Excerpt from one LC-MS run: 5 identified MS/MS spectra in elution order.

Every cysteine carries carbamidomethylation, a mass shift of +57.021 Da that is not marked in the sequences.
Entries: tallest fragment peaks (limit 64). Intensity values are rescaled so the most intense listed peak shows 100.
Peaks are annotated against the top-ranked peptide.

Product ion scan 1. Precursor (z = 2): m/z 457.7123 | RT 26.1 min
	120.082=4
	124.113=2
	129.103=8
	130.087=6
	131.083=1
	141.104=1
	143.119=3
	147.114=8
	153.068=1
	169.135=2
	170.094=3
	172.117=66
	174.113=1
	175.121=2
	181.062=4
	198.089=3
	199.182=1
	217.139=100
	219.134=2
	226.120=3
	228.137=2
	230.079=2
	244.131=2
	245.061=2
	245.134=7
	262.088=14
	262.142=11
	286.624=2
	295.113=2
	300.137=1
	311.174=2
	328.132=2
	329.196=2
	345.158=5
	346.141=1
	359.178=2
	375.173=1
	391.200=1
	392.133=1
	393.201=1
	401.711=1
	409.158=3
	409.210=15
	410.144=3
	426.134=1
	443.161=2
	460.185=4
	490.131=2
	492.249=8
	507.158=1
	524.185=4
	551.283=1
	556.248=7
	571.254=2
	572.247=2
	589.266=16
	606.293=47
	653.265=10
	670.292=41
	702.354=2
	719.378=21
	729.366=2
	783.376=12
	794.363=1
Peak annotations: 147.114 (y1 +K), 262.142 (y2 +D), 409.210 (y3 +F), 556.248 (y4 +M[Oxidation]), 670.292 (y5 +N), 783.376 (y6 +I), 245.134 (b2 +MI), 359.178 (b3 +N), 129.103 (y1-18), 130.087 (y1-17), 244.131 (y2-18), 391.200 (y3-18), 492.249 (y4-64), 606.293 (y5-64), 653.265 (y5-17), 719.378 (y6-64), 217.139 (a2), 228.137 (internal IN), 262.088 (internal NM[Oxidation]), 295.113 (internal M[Oxidation]F), 375.173 (internal INM[Oxidation]), 409.158 (internal NM[Oxidation]F), 410.144 (internal M[Oxidation]FD), 524.185 (internal NM[Oxidation]FD), 120.082 (imm(F))
Likeliest peptide: MINM[Oxidation]FDK
ID confidence: confident, 99%
Modifications: oxidation on M4
Chemical formula: C39H63N9O12S2
Precursor error: +6.9 ppm
Cleavages seen: 6 of 6
Taxon: Homo sapiens

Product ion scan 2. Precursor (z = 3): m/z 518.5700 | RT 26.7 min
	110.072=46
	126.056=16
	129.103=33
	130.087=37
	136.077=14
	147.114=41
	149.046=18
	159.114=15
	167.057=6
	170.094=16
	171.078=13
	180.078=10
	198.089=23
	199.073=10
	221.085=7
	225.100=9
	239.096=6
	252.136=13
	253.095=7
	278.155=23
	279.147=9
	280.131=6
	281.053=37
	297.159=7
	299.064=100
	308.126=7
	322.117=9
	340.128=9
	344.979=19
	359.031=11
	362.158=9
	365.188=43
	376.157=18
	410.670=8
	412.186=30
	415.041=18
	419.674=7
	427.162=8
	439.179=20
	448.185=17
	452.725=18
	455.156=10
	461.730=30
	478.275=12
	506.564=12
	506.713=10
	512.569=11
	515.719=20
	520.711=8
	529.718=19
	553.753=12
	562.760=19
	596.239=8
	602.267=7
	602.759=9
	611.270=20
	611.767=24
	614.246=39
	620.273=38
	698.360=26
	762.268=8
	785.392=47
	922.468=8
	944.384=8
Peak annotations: 147.114 (y1 +K), 278.155 (y2 +M), 365.188 (y3 +S), 478.275 (y4 +I), 698.360 (y6 +GY), 785.392 (y7 +S), 461.730 (y8^2 +H), 562.760 (y10^2 +SD), 620.273 (y11^2 +D), 129.103 (y1-18), 130.087 (y1-17), 452.725 (y8-18^2), 553.753 (y10-18^2), 611.270 (y11-18^2), 198.089 (b2-18), 199.073 (b2-17), 297.159 (b3-18), 412.186 (b4-18), 614.246 (b6-18), 376.157 (b7-18^2), 419.674 (b8-18^2), 448.185 (b9-18^2), 529.718 (b10-18^2), 512.569 (prec-18^3), 225.100 (internal HS), 253.095 (internal DH), 308.126 (internal SGY), 322.117 (internal SDH-18), 340.128 (internal SDH), 427.162 (internal SDHS), 455.156 (internal DSDH), 110.072 (imm(H)), 136.077 (imm(Y)), 611.767 (y11-18^2 iso1)
Likeliest peptide: QSVDSDHSGYISMK
ID confidence: confident, 99%
Modifications: none
Chemical formula: C64H100N18O25S
Precursor error: +3.5 ppm
Cleavages seen: 9 of 13
Taxon: Homo sapiens

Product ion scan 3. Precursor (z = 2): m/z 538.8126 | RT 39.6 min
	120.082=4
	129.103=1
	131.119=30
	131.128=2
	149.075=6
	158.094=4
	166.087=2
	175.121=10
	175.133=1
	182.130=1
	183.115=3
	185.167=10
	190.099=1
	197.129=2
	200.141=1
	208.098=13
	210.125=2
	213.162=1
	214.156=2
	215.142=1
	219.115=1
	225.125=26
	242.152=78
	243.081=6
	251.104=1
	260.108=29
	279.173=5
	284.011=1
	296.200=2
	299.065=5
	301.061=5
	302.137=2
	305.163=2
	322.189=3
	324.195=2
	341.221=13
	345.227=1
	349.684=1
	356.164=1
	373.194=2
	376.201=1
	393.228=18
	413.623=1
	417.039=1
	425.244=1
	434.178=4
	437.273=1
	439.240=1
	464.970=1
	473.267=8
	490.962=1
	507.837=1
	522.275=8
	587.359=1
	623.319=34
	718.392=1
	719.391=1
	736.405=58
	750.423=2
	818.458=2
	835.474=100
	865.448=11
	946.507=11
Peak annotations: 175.121 (y1 +R), 322.189 (y2 +F), 393.228 (y3 +A), 522.275 (y4 +E), 623.319 (y5 +T), 736.405 (y6 +L), 835.474 (y7 +V), 242.152 (b2 +LQ), 341.221 (b3 +V), 158.094 (y1-17), 305.163 (y2-17), 376.201 (y3-17), 718.392 (y6-18), 946.507 (y8-17), 473.267 (y8-18^2), 225.125 (b2-17), 324.195 (b3-17), 214.156 (a2), 185.167 (internal VL-28), 197.129 (internal LT-18), 213.162 (internal VL), 215.142 (internal LT), 219.115 (internal AF), 302.137 (internal TEA), 120.082 (imm(F))
Likeliest peptide: LQVLTEAFR
ID confidence: confident, 99%
Modifications: none
Chemical formula: C49H81N13O14
Precursor error: +7.5 ppm
Cleavages seen: 7 of 8
Taxon: Homo sapiens

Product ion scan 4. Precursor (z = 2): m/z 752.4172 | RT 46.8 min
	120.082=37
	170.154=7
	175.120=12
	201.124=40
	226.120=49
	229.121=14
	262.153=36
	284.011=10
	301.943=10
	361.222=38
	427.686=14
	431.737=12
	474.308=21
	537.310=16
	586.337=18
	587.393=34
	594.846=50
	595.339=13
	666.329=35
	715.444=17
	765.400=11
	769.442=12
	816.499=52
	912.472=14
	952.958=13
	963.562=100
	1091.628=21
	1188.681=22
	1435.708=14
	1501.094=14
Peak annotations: 175.120 (y1 +R), 262.153 (y2 +S), 361.222 (y3 +V), 474.308 (y4 +L), 587.393 (y5 +L), 816.499 (y7 +TQ), 963.562 (y8 +F), 1091.628 (y9 +Q), 1188.681 (y10 +P), 594.846 (y10^2), 229.121 (b2 +N[Deamidated]L), 537.310 (y9-18^2), 586.337 (y10-17^2), 201.124 (a2), 226.120 (internal PQ), 120.082 (imm(F))
Likeliest peptide: N[Deamidated]LSPQFTQLLVSR
ID confidence: confident, 99%
Modifications: deamidation on N1
Chemical formula: C67H110N18O21
Precursor error: +7.0 ppm
Cleavages seen: 10 of 12
Taxon: Homo sapiens

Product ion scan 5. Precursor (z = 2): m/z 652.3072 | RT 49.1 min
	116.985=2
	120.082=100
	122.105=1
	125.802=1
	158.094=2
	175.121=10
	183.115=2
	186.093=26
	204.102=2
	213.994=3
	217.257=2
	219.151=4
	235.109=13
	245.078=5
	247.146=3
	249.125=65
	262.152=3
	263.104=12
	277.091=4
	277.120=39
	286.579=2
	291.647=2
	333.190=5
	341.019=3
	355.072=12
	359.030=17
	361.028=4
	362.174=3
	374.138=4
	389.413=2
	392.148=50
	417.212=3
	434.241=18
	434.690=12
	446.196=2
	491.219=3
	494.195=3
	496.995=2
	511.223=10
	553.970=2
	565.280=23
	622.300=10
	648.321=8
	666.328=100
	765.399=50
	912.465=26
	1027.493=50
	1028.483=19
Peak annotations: 175.121 (y1 +R), 262.152 (y2 +S), 333.190 (y3 +A), 434.241 (y4 +T), 565.280 (y5 +M), 666.328 (y6 +T), 765.399 (y7 +V), 912.465 (y8 +F), 1027.493 (y9 +D), 277.120 (b2 +FE), 392.148 (b3 +D), 158.094 (y1-17), 417.212 (y4-17), 648.321 (y6-18), 374.138 (b3-18), 249.125 (a2), 219.151 (internal FV-28), 235.109 (internal DF-28), 245.078 (internal ED), 247.146 (internal FV), 263.104 (internal DF), 362.174 (internal DFV), 491.219 (internal EDFV), 120.082 (imm(F))
Likeliest peptide: FEDFVTMTASR
ID confidence: confident, 99%
Modifications: none
Chemical formula: C57H86N14O19S
Precursor error: +6.4 ppm
Cleavages seen: 9 of 10
Taxon: Homo sapiens

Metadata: Taxonomy: Homo sapiens. Fragmented by HCD.